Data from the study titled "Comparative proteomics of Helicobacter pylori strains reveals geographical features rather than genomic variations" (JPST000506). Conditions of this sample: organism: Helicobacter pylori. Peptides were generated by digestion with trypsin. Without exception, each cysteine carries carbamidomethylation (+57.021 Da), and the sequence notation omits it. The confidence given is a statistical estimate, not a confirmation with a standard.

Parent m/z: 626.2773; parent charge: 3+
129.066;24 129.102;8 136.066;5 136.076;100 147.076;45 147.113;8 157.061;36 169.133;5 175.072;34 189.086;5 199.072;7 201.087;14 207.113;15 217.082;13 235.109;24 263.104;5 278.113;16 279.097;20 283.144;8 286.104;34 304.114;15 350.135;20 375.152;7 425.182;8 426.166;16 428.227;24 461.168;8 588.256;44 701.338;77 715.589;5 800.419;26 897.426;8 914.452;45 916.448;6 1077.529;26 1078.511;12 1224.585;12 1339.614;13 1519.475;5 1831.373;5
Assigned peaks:
ion	m/z
y1	147.113
y4	428.227
y5	588.256
y6	701.338
y7	800.419
y8	914.452
y9	1077.529
y10	1224.585
y11	1339.614
b2	175.072
b3	304.114
b4	375.152
y1-H2O	129.102
y8-NH3	897.426
b2-H2O	157.061
b3-H2O	286.104
a2	147.076
int. SE-CO	189.086
int. SE-H2O	199.072
int. EA	201.087
int. AY-CO	207.113
int. SE	217.082
int. AY	235.109
int. DF	263.104
int. YN	278.113
int. YD	279.097
int. AYD	350.135
int. FYN	425.182
int. YDF	426.166
immonium Y	136.076
Peptide call: SSEAYDFYNVLCSGHK [99%]
Modified residues: only the fixed ones; Calculated monoisotopic mass: 1875.8098 Da; Error: +0.2 ppm; Explained intensity: 90%; Backbone bonds with an ion: 12 of 15; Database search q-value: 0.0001; Precursor neutral mass: 1875.810 Da; Residues the ladder does not order: S13-H15